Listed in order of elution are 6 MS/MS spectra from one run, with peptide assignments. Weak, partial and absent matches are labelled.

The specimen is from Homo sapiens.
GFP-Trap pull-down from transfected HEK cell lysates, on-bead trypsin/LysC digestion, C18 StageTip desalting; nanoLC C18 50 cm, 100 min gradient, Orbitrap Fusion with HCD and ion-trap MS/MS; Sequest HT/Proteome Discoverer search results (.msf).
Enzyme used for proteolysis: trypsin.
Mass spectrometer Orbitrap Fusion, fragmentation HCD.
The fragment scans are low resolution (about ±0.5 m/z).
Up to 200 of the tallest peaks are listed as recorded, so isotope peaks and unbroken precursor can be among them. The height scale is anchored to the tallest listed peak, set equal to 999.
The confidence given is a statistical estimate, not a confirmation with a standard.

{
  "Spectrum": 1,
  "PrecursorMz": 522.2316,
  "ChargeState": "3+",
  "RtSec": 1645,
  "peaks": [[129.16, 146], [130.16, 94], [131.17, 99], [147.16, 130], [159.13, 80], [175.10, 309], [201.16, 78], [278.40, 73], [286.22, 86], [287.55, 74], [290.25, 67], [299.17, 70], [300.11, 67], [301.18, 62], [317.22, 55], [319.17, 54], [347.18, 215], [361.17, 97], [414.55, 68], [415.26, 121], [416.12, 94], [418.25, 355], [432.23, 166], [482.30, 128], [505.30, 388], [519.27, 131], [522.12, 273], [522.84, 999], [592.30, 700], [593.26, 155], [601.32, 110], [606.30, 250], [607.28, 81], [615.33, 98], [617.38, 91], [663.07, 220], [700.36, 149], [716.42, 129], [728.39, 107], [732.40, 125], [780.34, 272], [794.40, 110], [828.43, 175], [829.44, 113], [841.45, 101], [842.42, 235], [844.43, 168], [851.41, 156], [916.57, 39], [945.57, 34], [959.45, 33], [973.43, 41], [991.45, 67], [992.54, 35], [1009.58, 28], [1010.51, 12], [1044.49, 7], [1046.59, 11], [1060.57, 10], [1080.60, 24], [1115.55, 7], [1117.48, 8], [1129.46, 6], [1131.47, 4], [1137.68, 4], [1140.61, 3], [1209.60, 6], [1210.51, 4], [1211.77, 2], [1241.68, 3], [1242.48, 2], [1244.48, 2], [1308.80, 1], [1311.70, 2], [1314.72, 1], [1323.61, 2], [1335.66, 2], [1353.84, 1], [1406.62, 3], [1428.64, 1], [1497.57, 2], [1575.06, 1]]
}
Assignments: no ion series assigned
Best hit: none found

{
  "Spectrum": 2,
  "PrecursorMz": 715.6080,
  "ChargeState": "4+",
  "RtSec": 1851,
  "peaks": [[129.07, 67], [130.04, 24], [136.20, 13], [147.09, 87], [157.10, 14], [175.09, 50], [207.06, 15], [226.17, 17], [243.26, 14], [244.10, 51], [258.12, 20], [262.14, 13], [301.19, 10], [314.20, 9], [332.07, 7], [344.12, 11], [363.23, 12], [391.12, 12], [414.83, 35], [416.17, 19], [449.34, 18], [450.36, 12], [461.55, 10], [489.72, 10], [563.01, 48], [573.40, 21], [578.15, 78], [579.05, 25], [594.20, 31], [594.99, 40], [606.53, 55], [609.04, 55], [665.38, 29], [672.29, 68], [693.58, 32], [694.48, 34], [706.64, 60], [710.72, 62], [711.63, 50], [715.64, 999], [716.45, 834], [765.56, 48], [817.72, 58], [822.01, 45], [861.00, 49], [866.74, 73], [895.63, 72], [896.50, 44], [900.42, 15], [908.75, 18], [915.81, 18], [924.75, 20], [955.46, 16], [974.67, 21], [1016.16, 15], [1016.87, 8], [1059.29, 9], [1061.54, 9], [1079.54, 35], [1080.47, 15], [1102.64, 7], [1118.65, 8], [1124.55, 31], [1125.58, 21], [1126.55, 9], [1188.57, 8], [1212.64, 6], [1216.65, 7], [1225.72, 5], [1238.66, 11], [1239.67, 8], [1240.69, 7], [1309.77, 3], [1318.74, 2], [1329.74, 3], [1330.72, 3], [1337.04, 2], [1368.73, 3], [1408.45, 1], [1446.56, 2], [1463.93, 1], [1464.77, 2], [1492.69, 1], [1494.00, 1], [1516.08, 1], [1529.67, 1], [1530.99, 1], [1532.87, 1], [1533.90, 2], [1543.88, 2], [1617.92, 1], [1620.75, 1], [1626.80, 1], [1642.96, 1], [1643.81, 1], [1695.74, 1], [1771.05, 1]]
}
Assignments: no ion series assigned
Best hit: not identified

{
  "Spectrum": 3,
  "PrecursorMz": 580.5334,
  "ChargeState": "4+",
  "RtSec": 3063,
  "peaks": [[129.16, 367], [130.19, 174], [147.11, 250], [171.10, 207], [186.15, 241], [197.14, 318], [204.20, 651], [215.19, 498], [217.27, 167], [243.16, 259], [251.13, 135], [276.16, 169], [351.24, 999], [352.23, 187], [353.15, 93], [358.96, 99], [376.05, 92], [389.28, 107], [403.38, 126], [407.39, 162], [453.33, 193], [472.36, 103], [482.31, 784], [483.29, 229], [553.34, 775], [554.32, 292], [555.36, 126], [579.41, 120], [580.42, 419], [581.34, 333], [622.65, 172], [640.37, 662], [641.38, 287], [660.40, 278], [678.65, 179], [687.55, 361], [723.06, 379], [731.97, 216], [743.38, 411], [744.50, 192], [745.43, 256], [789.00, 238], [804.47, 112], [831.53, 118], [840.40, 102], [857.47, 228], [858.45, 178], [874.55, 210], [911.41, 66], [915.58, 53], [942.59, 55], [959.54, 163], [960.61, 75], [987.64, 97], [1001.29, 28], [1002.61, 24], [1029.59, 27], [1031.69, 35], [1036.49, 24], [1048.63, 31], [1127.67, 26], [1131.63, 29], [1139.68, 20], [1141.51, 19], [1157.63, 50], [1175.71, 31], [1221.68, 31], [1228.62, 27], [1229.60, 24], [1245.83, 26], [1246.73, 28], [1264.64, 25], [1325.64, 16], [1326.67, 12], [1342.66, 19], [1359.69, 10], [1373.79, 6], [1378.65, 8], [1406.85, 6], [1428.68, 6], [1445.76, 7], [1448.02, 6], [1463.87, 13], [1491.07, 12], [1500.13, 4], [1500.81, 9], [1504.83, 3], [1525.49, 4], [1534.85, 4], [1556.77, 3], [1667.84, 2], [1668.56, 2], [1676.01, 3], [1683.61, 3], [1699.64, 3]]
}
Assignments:
ion	m/z
y1-H2O	129.16
y1	147.11
y2-H2O	186.15
y2	204.20
a2	215.19
b2	243.16
y3	351.24
y3 M+1	352.23
b4-H2O	453.33
y4	482.31
y4 M+1	483.29
y5	553.34
y5 M+1	554.32
y6	640.37
y6 M+1	641.38
b12-H2O 2+	687.55
b13-H2O 2+	723.06
b13 2+	731.97
y7	743.38
y7 M+1	744.50
b14 2+	789.00
b7-H2O or b15-H2O 2+	831.53
y8-NH3 or b15 2+	840.40
y8	857.47
y9-NH3	911.41
b8-H2O	959.54
b10-H2O	1157.63
b10	1175.71
y12-NH3	1228.62
y12-NH3 M+1	1229.60
y13	1342.66
Best hit: ELLDLHKQPTSEANCSAMFGK
ID confidence: probable
Species: Homo sapiens

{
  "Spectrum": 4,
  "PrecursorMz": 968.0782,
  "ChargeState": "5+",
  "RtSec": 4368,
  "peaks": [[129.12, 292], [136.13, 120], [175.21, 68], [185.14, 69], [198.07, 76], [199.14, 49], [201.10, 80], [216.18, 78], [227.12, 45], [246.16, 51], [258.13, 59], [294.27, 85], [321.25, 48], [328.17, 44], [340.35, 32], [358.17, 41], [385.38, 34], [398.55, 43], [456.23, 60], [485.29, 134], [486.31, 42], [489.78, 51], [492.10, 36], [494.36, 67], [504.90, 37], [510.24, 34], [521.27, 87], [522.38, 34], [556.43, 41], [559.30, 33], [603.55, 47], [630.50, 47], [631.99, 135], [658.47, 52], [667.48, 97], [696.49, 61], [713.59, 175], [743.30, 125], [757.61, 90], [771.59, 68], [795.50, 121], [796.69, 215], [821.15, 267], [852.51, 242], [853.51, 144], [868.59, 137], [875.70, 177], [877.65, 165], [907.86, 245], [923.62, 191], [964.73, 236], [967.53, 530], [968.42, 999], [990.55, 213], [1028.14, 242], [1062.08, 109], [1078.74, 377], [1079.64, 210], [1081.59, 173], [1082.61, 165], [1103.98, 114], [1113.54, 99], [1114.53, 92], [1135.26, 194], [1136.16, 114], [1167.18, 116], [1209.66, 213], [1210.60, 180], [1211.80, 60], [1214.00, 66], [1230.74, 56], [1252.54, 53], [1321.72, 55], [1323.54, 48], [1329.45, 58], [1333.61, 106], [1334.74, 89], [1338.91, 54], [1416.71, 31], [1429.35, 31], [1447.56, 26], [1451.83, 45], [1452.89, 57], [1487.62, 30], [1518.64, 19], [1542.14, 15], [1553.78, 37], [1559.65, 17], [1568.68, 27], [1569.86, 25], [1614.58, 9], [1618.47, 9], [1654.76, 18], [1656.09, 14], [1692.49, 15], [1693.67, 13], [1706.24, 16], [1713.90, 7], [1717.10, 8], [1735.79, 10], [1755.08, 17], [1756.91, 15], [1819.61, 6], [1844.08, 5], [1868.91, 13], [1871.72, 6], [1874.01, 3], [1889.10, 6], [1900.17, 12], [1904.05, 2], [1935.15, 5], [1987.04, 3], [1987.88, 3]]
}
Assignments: no ion series assigned
Best hit: no reliable match

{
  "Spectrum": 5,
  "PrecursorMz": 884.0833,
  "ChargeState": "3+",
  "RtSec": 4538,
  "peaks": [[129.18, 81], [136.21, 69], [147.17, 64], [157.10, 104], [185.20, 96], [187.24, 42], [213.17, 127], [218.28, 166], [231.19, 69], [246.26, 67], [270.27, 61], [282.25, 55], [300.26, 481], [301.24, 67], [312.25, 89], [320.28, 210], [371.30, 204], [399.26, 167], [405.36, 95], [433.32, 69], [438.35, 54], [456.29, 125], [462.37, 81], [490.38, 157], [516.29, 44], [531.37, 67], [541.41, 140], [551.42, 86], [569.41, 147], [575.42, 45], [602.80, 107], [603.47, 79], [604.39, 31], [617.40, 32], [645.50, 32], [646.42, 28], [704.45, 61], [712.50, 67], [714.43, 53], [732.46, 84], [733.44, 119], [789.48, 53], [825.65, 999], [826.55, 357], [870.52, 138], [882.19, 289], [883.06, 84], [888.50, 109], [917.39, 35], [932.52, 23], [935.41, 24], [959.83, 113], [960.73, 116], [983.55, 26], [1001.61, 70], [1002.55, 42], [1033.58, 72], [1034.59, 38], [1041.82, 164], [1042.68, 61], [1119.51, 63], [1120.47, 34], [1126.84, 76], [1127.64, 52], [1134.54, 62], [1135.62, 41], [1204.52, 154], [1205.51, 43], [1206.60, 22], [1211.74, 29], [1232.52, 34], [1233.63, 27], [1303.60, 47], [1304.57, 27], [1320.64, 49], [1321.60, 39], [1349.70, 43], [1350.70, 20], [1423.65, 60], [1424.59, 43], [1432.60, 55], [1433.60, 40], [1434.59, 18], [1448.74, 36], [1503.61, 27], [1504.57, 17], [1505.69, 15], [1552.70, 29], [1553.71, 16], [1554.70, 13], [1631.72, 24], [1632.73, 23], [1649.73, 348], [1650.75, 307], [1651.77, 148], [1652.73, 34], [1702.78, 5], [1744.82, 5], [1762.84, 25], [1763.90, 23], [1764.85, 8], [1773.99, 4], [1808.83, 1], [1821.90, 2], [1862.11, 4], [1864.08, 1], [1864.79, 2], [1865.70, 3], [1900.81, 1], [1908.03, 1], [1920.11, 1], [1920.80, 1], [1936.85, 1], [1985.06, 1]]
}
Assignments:
ion	m/z
y1-H2O	129.18
Y immonium	136.21
y1	147.17
a2	157.10
b2	185.20
y2	218.28
b3-H2O	282.25
b3	300.26
a4	371.30
b4	399.26
b5-H2O	438.35
b5	456.29
y5	531.37
a6	541.41
b6-H2O	551.42
b6	569.41
y13 2+	712.50
b7-H2O	714.43
b7	732.46
y7	733.44
b8	789.48
y15 2+	825.65
y8	870.52
b9	888.50
b18 2+ or y18 2+	959.83
b10-H2O	983.55
b10	1001.61
b10 M+1	1002.55
y9	1033.58
y9 M+1	1034.59
y19 2+	1041.82
y21 2+	1126.84
y10	1134.54
y10 M+1	1135.62
y12	1320.64
y12 M+1	1321.60
y13	1423.65
y13 M+1	1424.59
y14	1552.70
y14 M+1	1553.71
y15-H2O	1631.72
y15	1649.73
y15 M+1	1650.75
Best hit: SPDVGLYGVIPECGETYHSDLAEAK
ID confidence: probable
Species: Homo sapiens

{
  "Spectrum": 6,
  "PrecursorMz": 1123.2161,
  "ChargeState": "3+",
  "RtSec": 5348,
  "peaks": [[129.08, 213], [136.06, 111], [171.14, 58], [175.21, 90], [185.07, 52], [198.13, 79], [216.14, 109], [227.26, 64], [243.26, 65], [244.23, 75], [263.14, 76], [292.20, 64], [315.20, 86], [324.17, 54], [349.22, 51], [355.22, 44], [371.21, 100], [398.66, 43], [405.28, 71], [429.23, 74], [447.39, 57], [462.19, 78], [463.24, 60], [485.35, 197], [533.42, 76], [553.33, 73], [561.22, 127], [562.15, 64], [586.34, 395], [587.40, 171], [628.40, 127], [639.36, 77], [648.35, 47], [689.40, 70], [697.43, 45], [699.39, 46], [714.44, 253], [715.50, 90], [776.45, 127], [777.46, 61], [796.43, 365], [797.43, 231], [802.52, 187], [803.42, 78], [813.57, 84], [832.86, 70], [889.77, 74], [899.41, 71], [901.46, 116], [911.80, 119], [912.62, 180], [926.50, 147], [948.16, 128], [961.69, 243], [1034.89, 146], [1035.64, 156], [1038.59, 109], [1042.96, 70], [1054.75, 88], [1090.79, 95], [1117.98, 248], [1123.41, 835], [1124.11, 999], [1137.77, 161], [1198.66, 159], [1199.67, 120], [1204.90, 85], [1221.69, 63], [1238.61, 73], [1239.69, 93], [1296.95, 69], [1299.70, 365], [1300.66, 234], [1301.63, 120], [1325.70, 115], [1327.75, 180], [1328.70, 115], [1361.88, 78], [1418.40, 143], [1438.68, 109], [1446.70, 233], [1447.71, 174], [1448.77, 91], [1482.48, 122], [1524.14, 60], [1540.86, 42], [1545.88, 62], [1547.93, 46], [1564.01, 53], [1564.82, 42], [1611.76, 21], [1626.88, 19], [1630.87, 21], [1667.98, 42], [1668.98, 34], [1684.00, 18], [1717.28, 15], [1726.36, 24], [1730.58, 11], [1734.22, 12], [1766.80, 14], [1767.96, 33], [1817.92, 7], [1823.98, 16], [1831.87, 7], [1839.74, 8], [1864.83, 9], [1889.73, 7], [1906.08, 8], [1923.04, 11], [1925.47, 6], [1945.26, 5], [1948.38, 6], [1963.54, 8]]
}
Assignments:
ion	m/z
Y immonium	136.06
y1	175.21
b3	405.28
b4	533.42
y5	639.36
b5	648.35
b6	776.45
b6 M+1	777.46
y15 2+	899.41
b14 2+	911.80
b23 3+	948.16
b15 2+	961.69
b16 2+	1034.89
y25 3+	1042.96
y21 2+	1296.95
y11	1299.70
y23 2+	1418.40
y12	1446.70
y12 M+1	1447.71
y24 2+	1482.48
y13	1545.88
y25 2+	1564.01
Best hit: KIYKDQMEYMLQNHVFPLFSSELGYMR
ID confidence: secure
Molecular formula: C154H231N37O42S3 | Matched intensity: 22% | Species: Homo sapiens